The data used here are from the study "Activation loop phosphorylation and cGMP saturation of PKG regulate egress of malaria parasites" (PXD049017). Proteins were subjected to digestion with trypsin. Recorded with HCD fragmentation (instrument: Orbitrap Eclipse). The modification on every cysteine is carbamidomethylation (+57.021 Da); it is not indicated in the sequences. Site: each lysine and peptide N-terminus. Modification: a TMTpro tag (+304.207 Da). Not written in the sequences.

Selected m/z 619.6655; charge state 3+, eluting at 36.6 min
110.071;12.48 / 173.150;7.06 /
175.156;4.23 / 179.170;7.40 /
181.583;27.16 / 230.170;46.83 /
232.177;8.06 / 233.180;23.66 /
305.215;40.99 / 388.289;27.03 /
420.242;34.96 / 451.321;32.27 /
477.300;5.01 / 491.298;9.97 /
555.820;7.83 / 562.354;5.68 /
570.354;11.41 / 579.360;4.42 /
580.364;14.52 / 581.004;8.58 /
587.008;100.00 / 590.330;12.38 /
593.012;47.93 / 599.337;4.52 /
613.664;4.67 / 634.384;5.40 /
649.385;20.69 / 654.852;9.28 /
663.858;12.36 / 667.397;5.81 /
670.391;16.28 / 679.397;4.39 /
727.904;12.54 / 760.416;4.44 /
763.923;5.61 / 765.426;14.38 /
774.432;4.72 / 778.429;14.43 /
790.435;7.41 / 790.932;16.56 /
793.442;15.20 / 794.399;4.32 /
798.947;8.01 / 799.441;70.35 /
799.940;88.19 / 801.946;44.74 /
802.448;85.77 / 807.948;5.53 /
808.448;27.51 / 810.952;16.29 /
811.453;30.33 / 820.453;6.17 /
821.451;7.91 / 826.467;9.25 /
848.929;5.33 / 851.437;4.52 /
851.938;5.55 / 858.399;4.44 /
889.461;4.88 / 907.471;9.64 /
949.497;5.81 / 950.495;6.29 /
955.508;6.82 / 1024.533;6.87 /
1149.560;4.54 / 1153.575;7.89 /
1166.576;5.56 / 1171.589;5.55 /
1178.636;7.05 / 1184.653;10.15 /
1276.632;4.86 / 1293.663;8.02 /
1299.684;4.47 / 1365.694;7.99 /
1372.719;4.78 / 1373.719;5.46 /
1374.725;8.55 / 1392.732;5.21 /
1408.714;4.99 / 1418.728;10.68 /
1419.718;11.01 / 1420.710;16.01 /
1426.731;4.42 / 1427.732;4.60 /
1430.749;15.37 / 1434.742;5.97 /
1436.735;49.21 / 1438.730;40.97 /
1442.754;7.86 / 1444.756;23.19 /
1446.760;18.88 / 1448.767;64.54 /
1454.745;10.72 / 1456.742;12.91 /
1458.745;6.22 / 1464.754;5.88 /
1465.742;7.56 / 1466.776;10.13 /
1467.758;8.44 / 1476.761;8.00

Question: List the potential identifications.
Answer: DKEES[+79.9663]EK
ID confidence: 0.99

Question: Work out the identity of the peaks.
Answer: 305.215 intact tag | 420.242 b1 | 451.321 y1 | 491.298 b3++ | 555.820 b4++ | 562.354 y2-H2O | 580.364 y2 | 587.008 precursor-H3PO4+++ | 590.330 b5-H3PO4++ | 613.664 precursor-H2O+++ | 649.385 y3-H3PO4 | 654.852 b6-H3PO4++ | 670.391 y6-H3PO4++ | 778.429 y4-H3PO4 | 858.399 y4-H2O | 907.471 y5-H3PO4

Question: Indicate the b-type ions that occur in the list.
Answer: b1, b3 and b4.

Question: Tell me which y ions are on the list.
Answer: y1 and y2.

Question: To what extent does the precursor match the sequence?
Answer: Referenced to the computed m/z of 619.6656, the error is -0.2 ppm.

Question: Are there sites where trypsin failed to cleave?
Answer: missed=1; after K2.